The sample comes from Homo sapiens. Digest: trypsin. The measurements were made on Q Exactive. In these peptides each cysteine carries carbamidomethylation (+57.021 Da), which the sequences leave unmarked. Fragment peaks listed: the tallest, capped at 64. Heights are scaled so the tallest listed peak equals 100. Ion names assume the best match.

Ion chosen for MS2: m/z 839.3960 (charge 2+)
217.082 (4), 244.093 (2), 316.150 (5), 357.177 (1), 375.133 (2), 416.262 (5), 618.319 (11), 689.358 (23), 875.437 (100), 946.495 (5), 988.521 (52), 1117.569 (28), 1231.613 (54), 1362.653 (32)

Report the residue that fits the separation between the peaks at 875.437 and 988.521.
The match is leucine or isoleucine (L/I): gap 113.084, residue mass 113.084.

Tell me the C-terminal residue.
R = arginine.

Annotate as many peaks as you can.
416.26	y3
618.32	y5
689.36	y6
875.44	y7
988.52	y8
1117.57	y9
1231.61	y10
1362.65	y11
217.08	b2
316.15	b3
244.09	internal-NE
357.18	internal-NEI
375.13	internal-MNE

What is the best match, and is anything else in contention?
SEVMNEIWASDQIR, confident

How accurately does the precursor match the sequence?
The theoretical m/z is 839.3987, which gives an error of -3.2 ppm.